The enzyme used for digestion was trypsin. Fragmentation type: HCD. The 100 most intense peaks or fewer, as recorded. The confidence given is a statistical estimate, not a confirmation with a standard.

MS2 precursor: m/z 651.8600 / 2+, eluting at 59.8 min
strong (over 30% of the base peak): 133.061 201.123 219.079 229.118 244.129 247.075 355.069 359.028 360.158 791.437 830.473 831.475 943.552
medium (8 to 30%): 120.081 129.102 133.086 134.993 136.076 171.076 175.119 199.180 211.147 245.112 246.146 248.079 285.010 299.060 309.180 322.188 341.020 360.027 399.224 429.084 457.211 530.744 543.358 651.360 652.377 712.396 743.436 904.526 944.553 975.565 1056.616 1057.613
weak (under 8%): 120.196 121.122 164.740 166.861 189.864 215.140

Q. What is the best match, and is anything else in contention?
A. DMILSAEALALR
Reliability: 99%

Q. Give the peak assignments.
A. 943.552 is y9 | 830.473 is y8 | 247.075 is b2 | 219.079 is a2 | 831.475 is y8 isotope | 360.158 is b3 | 543.358 is y5 | 944.553 is y9 isotope | 743.436 is y7 | 175.119 is y1 | 248.079 is b2 isotope

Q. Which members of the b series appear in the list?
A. b2 and b3.

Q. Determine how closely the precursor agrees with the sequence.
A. Theoretical m/z 651.8579; mass error +3.2 ppm.

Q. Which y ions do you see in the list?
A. y1, y5, y7, y8 and y9.

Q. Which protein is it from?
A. Nuclear receptor subfamily 1 group I member 3 (NR1I3, Q14994), residues 79 to 90.